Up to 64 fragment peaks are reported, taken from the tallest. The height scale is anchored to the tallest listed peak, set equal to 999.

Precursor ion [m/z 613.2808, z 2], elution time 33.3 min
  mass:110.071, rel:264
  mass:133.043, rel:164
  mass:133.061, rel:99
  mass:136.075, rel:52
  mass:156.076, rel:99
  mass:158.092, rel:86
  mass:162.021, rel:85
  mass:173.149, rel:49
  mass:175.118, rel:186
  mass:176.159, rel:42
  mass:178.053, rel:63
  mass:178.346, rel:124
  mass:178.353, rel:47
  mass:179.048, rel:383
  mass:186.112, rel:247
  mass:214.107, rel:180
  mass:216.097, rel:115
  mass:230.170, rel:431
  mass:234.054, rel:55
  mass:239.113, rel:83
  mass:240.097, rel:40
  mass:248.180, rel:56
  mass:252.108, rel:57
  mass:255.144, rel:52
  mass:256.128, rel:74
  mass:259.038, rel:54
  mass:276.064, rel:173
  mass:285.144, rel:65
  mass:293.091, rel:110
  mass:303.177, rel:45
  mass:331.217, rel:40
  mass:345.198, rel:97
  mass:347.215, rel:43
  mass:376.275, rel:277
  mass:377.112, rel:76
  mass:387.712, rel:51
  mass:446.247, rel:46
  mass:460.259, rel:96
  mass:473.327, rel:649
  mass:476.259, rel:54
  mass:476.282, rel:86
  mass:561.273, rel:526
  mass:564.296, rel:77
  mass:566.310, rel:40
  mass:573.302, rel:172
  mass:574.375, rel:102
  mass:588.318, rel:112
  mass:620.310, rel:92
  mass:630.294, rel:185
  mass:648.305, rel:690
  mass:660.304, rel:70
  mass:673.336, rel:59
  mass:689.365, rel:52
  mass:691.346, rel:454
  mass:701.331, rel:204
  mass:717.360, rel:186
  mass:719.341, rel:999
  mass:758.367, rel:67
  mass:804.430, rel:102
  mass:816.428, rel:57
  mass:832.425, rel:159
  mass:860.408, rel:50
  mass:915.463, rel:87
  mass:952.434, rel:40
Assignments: 133.043 -> imm(C(cam)), 179.048 -> y1+, 230.170 -> whole tag, 276.064 -> y2-NH3+, 293.091 -> y2+, 345.198 -> b1+, 377.112 -> y3-NH3+, 446.247 -> b2+, 561.273 -> b3+, 620.310 -> a4+, 630.294 -> b4-H2O+, 648.305 -> b4+, 691.346 -> a5+, 701.331 -> b5-H2O+, 719.341 -> b5+, 804.430 -> a6+, 832.425 -> b6+, 915.463 -> b7-H2O+
Top candidate: [TMT6plex]-DTDSAITNC[Carbamidomethyl]
Assignment confidence: high
Not ruled out: none found
Modified residues: a TMT 6/10/11-plex tag on the N-terminus and carbamidomethylation on C9 | Molecular formula: C45[13C]4H81N12[15N]O21S | Calculated monoisotopic mass: 1224.5495 Da | Error: -2.0 ppm | Explained intensity: 51% | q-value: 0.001 | Order not shown by the fragments: none

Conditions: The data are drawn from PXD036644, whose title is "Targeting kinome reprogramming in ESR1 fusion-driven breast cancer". The study covers Homo sapiens and Mus musculus. The study profiles proteome, phosphoproteome and enriched kinome of estrogen receptor-positive breast cancer patient-derived xenograft tumors, including ESR1 fusion-driven models, to find kinase reprogramming that could be targeted. Tumors were compared in multiplexed TMT experiments with deep fractionation and by targeted kinobead assays. Conditions of this sample: material: patient-derived xenograft tumor; clinical group: ER-positive breast cancer; fraction: 04. Enzymatic digestion was performed using trypsin. Instrument: LTQ Orbitrap (fragmentation by HCD).